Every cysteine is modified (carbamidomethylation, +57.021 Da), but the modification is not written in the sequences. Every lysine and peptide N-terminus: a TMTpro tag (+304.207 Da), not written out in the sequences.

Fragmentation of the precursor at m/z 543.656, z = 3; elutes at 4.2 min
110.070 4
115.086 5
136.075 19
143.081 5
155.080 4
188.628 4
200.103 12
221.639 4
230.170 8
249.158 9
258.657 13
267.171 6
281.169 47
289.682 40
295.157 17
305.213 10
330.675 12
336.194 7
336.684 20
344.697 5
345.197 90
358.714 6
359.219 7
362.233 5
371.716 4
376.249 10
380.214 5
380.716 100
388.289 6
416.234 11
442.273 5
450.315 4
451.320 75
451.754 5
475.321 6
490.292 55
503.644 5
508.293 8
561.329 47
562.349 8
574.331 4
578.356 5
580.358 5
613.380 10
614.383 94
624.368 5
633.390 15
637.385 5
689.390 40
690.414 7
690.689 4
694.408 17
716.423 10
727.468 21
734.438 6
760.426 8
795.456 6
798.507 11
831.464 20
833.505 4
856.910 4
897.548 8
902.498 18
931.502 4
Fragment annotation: 451.320: y(1), 614.383: y(2), 727.468: y(3), 798.507: y(4), 376.249: b(1), 490.292: b(2), 561.329: b(3), 689.390: b(4), 760.426: b(5), 831.464: b(6), 902.498: b(7), 115.086: int. AA-28, 143.081: int. AA, 200.103: int. AQ, 136.075: imm Y, 305.213: whole tag
Plausible peptides:
  ANAQAAALYK (confidence 0.99)
Modifications: only the fixed ones | Chemical formula: C61[13C]14H123N15[15N]4O20 | Theoretical neutral mass: 1627.9543 Da | Bond coverage: 9 of 9 | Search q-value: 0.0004 | Protein: Macrophage-capping protein (CAPG, P40121) | Location: 244-253 | Organism: Homo sapiens | Neutral mass: 1627.946 Da | Order not fixed by the main ion series: none

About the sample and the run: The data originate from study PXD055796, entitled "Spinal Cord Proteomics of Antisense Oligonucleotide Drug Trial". Biological source: Homo sapiens. Proteolysis: trypsin. Instrument and fragmentation method: Orbitrap Astral, HCD.